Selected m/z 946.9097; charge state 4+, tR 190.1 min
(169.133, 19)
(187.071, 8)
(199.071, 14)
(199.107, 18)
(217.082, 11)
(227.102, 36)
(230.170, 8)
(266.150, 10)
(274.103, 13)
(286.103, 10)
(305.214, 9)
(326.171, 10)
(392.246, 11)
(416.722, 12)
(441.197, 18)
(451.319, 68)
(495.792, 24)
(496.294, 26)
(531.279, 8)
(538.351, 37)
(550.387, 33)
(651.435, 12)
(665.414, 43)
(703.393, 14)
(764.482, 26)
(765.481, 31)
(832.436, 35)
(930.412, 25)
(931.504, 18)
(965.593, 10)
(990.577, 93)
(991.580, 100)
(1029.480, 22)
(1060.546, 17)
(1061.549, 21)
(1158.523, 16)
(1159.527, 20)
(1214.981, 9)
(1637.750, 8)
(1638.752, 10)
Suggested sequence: [TMTpro]-NVRS[Phospho]DIS[Phospho]DQEEDEES[Phospho]EGC[Carbamidomethyl]PVSINLSK[TMTpro] (tentative, 40%); else another sequence or form (tentative, 60%)
Measured neutral mass: 3783.610 Da
Ion assignments: 451.32 y1, 538.35 y2, 765.48 y4, 651.44 y3, 965.59 y6, 305.21 intact tag

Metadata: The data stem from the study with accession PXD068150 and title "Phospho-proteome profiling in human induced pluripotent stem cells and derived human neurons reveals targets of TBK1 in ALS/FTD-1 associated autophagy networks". The sample analysed here came from Homo sapiens. Recorded for this sample: method: TMTpro 18-plex, Orbitrap HCD MS2. The proteins were cleaved with trypsin. Method used for fragmentation: HCD.